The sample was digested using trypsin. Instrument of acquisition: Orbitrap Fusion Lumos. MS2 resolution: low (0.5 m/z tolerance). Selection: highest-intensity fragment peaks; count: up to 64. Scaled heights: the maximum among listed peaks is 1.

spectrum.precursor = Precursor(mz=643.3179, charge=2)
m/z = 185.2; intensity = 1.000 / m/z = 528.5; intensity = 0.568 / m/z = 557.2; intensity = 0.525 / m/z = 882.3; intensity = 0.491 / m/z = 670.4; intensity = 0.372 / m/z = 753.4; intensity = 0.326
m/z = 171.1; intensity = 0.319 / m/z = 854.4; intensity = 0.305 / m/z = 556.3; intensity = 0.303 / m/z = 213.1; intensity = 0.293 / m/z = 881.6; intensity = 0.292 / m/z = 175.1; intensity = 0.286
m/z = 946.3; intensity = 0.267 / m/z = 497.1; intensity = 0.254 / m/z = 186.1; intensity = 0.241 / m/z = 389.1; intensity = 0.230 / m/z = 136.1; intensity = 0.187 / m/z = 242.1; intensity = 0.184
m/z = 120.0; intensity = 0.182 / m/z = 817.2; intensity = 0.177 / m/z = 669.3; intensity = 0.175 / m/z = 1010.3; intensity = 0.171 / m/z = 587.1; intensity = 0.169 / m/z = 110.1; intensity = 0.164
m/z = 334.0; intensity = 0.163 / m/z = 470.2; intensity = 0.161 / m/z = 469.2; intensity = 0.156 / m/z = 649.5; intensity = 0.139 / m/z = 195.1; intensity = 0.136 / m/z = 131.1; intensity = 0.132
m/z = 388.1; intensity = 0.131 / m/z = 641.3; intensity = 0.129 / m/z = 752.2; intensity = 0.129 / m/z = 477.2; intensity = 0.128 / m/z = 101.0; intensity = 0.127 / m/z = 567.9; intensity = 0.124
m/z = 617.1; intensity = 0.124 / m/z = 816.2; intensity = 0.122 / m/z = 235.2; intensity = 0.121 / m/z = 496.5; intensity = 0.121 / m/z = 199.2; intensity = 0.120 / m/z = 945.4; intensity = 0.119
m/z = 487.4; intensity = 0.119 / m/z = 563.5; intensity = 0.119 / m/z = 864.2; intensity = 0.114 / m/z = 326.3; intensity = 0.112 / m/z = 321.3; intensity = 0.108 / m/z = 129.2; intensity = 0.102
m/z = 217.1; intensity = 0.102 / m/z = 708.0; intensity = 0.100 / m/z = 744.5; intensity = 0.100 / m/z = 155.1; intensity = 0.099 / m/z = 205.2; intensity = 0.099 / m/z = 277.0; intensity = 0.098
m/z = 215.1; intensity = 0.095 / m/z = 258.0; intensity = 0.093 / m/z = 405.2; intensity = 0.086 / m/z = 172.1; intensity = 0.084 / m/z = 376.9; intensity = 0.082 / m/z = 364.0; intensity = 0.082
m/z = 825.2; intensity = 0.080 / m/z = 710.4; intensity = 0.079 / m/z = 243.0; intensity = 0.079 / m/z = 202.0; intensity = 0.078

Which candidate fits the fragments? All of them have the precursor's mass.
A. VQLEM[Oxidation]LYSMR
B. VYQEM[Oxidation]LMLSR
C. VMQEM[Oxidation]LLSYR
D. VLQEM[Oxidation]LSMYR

D, which is VLQEM[Oxidation]LSMYR. Count the b and y ions that match: 7 for A, 1 for B, 3 for C and 10 for D.

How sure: near certain
Fragment matches: 136.1 -> Imm-Y; 175.1 -> y1; 185.2 -> a2; 195.1 -> b2-18; 213.1 -> b2; 469.2 -> y3; 470.2 -> b4; 556.3 -> y4; 669.3 -> y5; 816.2 -> y6; 945.4 -> y7